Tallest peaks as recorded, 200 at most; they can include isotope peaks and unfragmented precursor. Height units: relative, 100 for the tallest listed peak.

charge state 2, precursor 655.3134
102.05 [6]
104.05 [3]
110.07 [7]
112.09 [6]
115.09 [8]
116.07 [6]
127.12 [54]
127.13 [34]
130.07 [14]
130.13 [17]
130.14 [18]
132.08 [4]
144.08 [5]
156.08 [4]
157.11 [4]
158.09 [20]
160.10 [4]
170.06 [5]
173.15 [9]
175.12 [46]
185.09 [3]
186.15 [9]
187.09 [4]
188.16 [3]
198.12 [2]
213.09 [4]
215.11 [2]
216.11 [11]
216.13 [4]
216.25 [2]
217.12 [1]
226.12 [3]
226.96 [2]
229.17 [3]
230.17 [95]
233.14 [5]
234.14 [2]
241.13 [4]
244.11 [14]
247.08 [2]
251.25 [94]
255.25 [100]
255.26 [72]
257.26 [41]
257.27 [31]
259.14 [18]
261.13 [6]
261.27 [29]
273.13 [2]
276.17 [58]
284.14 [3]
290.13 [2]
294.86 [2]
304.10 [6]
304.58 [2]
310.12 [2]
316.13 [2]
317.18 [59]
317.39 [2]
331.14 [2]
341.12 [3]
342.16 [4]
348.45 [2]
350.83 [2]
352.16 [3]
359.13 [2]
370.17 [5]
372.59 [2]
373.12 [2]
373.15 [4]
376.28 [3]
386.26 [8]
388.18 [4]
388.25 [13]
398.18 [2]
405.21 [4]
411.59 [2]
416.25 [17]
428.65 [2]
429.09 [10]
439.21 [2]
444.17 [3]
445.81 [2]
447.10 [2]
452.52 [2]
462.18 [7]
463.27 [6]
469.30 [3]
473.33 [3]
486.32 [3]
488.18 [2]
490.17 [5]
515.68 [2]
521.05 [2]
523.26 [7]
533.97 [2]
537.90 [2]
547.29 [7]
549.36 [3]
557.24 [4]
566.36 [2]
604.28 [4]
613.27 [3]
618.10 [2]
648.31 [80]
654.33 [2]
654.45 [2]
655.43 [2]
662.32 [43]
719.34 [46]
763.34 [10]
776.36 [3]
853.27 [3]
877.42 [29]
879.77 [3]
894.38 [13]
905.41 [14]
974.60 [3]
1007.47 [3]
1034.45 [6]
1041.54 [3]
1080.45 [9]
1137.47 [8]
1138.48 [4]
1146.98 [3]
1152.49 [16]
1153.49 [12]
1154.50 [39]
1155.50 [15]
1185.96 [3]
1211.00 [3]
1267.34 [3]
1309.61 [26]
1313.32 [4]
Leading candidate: [+229.1629]-WMDGWETR [confident]
Chemical formula: C56[13C]4H85N14[15N]O16S; Calculated monoisotopic mass: 1308.6124 Da; Intensity explained: 44%; Bonds covered: 7 of 7; Measured neutral mass: 1308.612 Da
What each peak is: 102.05 is imm(E), 104.05 is imm(M), 112.09 is imm(R-17), 127.12 is reporter ion, 127.13 is reporter ion, 130.13 is reporter ion, 130.14 is reporter ion, 157.11 is y1-18, 158.09 is y1-17, 175.12 is y1, 230.17 is intact tag, 259.14 is y2-17, 276.17 is y2, 304.10 is int. MDG, 359.13 is int. DGW, 373.15 is int. GWE, 388.18 is y3-17, 388.25 is a1, 405.21 is y3, 416.25 is b1, 488.18 is int. DGWE, 490.17 is int. MDGW, 547.29 is b2, 648.31 is y5, 662.32 is b3, 719.34 is b4, 763.34 is y6, 877.42 is a5, 894.38 is y7, 905.41 is b5, 1034.45 is b6

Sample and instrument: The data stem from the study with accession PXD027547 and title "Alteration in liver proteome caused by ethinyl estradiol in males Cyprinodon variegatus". Organism(s): Cyprinodon variegatus. Sample conditions: run type: fraction series; material: liver; sex: male; TMT mix: 5 ethinyl estradiol 100 ng/L pools and 5 solvent control (DMSO) pools; time: 7 days exposure. Digested with trypsin. Data were collected on LTQ Orbitrap Elite.